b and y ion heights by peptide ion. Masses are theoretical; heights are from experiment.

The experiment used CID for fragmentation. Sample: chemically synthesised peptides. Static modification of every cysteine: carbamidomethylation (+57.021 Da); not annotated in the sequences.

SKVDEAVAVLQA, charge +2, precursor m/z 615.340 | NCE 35
216.134 2 b(2)
218.114 9 y(2)
315.203 1 b(3)
331.198 35 y(3)
400.711 2 b(8)++
430.266 13 y(4)
450.245 9 b(9)++
501.303 56 y(5)
506.787 27 b(10)++
559.272 8 b(5)
570.817 62 b(11)++
600.372 11 y(6)
630.309 10 b(6)
671.409 6 y(7)
729.378 77 b(7)
800.451 29 y(8)
899.483 100 b(9)
915.478 2 y(9)
1012.567 37 b(10)
1014.547 4 y(10)

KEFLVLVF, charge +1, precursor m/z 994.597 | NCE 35
518.297 3 b(4)
617.366 17 b(5)
730.450 32 b(6)
829.518 100 b(7)

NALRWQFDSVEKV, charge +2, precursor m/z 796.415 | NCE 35
246.181 8 y(2)
299.171 1 b(3)
375.224 8 y(3)
385.209 2 b(6)++
412.213 3 y(7)++
455.272 9 b(4)
474.292 6 y(4)
516.257 4 b(8)++
559.773 3 b(9)++
561.324 54 y(5)
569.282 3 y(9)++
609.307 4 b(10)++
641.352 9 b(5)
647.333 6 y(10)++
673.828 10 b(11)++
676.351 10 y(6)
703.875 3 y(11)++
737.875 39 b(12)++
739.394 7 y(12)++
769.410 43 b(6)
823.420 9 y(7)
916.479 20 b(7)
951.478 3 y(8)
1031.506 100 b(8)
1118.538 17 b(9)
1137.557 7 y(9)
1217.606 71 b(10)
1293.659 3 y(10)
1346.649 93 b(11)

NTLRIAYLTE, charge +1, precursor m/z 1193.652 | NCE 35
485.283 49 b(4)
598.367 13 b(5)
669.404 22 b(6)
709.377 1 y(6)
832.468 38 b(7)
865.478 19 y(7)
945.552 45 b(8)
978.562 38 y(8)
1046.599 100 b(9)
1079.609 22 y(9)

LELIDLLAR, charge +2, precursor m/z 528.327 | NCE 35
175.119 3 y(1)
243.134 51 b(2)
246.156 13 y(2)
356.218 28 b(3)
359.240 11 y(3)
407.263 7 y(7)++
469.302 17 b(4)
471.785 3 y(8)++
472.324 11 y(4)
584.329 7 b(5)
587.351 58 y(5)
697.413 8 b(6)
700.435 45 y(6)
810.497 12 b(7)
813.519 100 y(7)
881.534 4 b(8)
942.562 3 y(8)

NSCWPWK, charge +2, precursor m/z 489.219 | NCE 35
147.113 8 y(1)
202.082 29 b(2)
333.192 8 y(2)
362.113 31 b(3)
388.681 16 y(5)++
430.245 70 y(3)
432.197 45 y(6)++
548.192 17 b(4)
616.324 63 y(4)
645.245 6 b(5)
776.355 100 y(5)
831.324 20 b(6)
863.387 11 y(6)

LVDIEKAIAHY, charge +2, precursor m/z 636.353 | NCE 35
182.081 3 y(1)
213.160 3 b(2)
319.140 7 y(2)
328.187 10 b(3)
390.177 10 y(3)
416.222 2 y(7)++
441.271 3 b(4)
472.764 4 y(8)++
477.287 2 b(9)++
503.261 8 y(4)
530.277 23 y(9)++
545.816 100 b(10)++
570.313 6 b(5)
574.298 9 y(5)
579.811 13 y(10)++
698.408 2 b(6)
702.393 12 y(6)
769.445 6 b(7)
831.436 14 y(7)
882.529 9 b(8)
944.520 7 y(8)
953.567 16 b(9)
1059.547 19 y(9)
1090.625 12 b(10)

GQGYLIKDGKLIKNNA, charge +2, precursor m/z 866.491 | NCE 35
318.141 4 y(3)
406.172 3 b(4)
429.264 10 y(8)++
446.236 34 y(4)
519.256 7 b(5)
530.793 2 b(10)++
550.825 2 y(10)++
559.320 17 y(5)
587.335 15 b(11)++
607.367 4 y(11)++
632.340 15 b(6)
643.877 11 b(12)++
663.909 6 y(12)++
672.404 19 y(6)
707.924 40 b(13)++
745.440 9 y(13)++
760.435 7 b(7)
764.946 36 b(14)++
773.951 35 y(14)++
800.499 6 y(7)
821.967 85 b(15)++
837.981 3 y(15)++
857.520 100 y(8)
875.462 28 b(8)
932.484 5 b(9)
972.547 31 y(9)
1060.579 20 b(10)
1100.642 50 y(10)
1173.663 20 b(11)
1213.726 29 y(11)
1286.747 73 b(12)
1326.810 14 y(12)
1414.842 15 b(13)
1546.895 3 y(14)